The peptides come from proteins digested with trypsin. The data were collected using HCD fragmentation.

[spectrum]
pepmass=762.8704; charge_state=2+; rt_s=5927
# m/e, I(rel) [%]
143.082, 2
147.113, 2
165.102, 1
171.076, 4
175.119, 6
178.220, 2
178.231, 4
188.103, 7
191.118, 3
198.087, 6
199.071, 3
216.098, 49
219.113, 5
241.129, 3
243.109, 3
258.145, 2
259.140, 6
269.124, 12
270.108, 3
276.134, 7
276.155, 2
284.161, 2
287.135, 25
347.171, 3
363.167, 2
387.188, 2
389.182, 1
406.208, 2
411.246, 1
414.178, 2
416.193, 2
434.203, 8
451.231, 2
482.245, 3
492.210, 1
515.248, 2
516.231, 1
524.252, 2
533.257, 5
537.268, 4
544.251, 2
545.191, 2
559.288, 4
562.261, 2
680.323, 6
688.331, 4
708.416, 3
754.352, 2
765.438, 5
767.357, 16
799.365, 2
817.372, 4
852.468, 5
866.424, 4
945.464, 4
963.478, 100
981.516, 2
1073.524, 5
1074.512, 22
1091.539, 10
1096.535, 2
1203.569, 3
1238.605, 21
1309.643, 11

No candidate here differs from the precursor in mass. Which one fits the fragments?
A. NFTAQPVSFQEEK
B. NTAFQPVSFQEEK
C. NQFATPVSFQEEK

B

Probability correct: 99%
Ions assigned: y1 at 147.11; y2 at 276.16; y4 at 533.26; y5 at 680.32; y6 at 767.36; y7 at 866.42; y8 at 963.48; y8^2 at 482.25; y9 at 1091.54; y10 at 1238.61; y11 at 1309.64; b2 at 216.10; b3 at 287.14; b4 at 434.20; b5 at 562.26; y2-H2O at 258.15; y3-H2O at 387.19; y4-H2O at 515.25; y4-NH3 at 516.23; y8-H2O at 945.46; y9-H2O at 1073.52; y9-NH3 at 1074.51; y9-H2O^2 at 537.27; b2-H2O at 198.09; b2-NH3 at 199.07; b3-H2O at 269.12; b3-NH3 at 270.11; b4-H2O at 416.19; b5-H2O at 544.25; a2 at 188.10; a3 at 259.14; a4 at 406.21; precursor-NH3^2 at 754.35; int AF-CO at 191.12; int AF at 219.11; int FQ at 276.13; int PVS at 284.16; int AFQ at 347.17; int SFQ at 363.17; int SFQE at 492.21; int PVSFQ at 559.29; int PVSFQE at 688.33